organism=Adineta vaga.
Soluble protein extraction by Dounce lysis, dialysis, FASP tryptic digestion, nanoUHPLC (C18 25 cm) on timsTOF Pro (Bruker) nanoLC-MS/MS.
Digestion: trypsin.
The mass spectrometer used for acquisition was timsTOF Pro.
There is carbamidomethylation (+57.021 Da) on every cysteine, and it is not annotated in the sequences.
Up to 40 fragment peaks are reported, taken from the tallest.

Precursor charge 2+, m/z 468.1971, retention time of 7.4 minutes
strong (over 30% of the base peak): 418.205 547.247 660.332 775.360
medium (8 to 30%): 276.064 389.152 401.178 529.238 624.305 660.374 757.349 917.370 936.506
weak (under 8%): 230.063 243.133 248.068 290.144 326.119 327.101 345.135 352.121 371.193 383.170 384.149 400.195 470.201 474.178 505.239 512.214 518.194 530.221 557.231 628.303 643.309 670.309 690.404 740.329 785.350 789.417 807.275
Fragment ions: 660.332 y5, 547.247 y4, 775.360 y6, 418.205 y3, 529.238 y4-H2O, 401.178 y3-NH3, 276.064 b2, 757.349 y6-H2O, 389.152 b3, 290.144 y2, 643.309 y5-NH3, 530.221 y4-NH3, 248.068 a2, 400.195 y3-H2O, 518.194 b4, 243.133 internal LE, 371.193 internal LEQ
Suggested sequence: CDLEQDR, 99%
Chemical formula: C35H58N12O16S | Calculated monoisotopic mass: 934.3814 Da | Neutral mass: 934.380 Da